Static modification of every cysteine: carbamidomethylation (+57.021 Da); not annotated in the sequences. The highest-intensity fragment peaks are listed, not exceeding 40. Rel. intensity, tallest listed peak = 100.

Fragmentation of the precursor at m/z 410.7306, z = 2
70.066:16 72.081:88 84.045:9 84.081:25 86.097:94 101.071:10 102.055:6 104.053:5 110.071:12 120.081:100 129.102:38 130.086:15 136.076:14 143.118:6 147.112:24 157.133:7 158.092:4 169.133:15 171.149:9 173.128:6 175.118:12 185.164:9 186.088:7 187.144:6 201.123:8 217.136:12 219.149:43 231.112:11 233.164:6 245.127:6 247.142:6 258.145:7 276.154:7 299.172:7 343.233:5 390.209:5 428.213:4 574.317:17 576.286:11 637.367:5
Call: FVNALEK [probable, 85%]; or another sequence or form [unlikely, 15%]
Modified residues: none | Intensity explained: 72% | Bond coverage: 3 of 6 | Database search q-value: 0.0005 | Species: Saccharomyces cerevisiae | Precursor neutral mass: 819.447 Da
Fragment ions: imm. V at 72.08, imm. E-H2O at 84.05, imm. K-NH3 at 84.08, imm. L/I at 86.10, imm. E at 102.06, imm. F at 120.08, y1-H2O at 129.10, y1-NH3 at 130.09, y1 at 147.11, internal-NA-CO at 158.09, internal-NA at 186.09, a2 at 219.15, b2 at 247.14, y2-H2O at 258.15, y2 at 276.15, internal-NAL at 299.17, internal-NALE at 428.21, y5 at 574.32

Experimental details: Sample species: Saccharomyces cerevisiae. Sample conditions: strain: S288c (ATCC 204508); material: tryptic digest of whole cells with spiked-in protein digests; spike-in mixture: sample 1. Proteins were digested with trypsin. Instrument: Q Exactive, HCD.